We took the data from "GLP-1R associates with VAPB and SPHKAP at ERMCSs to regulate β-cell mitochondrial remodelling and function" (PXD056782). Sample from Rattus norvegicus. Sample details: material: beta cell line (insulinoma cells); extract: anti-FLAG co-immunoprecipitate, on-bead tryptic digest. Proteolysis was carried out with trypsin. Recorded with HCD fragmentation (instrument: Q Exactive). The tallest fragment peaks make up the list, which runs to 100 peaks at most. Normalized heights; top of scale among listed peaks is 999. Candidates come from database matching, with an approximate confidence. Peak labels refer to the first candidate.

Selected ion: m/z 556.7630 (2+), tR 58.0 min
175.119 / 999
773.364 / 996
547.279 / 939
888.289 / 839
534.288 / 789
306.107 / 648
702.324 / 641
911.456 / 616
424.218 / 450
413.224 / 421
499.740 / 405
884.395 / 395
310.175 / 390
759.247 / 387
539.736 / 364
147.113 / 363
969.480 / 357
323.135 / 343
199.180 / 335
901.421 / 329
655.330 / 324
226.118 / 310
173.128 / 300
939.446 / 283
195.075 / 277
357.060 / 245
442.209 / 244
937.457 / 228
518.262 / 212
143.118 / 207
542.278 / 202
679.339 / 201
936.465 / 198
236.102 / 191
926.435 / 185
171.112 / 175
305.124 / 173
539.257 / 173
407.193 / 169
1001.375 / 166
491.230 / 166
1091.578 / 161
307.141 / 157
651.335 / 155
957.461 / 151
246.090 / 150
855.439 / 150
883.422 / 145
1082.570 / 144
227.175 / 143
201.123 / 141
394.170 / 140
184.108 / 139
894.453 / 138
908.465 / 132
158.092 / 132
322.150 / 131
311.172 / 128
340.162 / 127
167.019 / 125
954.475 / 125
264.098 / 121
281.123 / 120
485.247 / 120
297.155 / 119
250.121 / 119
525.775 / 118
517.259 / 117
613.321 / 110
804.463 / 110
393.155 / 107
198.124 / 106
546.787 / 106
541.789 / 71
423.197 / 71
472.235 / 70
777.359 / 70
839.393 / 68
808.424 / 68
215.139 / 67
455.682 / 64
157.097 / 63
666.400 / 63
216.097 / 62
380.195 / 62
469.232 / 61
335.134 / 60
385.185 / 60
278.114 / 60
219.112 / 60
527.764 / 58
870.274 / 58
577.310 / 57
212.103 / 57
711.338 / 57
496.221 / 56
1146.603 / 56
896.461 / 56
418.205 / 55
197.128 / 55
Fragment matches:
147.113  y1
184.108  a2
195.075  b2-NH3
212.103  b2
297.155  internal-PQA
310.175  y2
322.150  b3-H2O
323.135  b3-NH3
340.162  b3
394.170  b4-NH3
407.193  y3-NH3
424.218  y3
491.230  y8-NH3++
499.740  y8++
702.324  y5
773.364  y6
884.395  y7-NH3
901.421  y7
Proposed peptides:
1) NPQAFMNYK 99%
PTMs: none
Calculated mass: 1111.5121 Da
Intensity explained: 26%
Bonds covered: 7 of 8
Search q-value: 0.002
From protein: General transcription factor 3C polypeptide 1 (Gtf3c1, Q63505)
Taxon: Rattus norvegicus
Observed mass: 1111.511 Da
Stretches of unproven order: F5-M6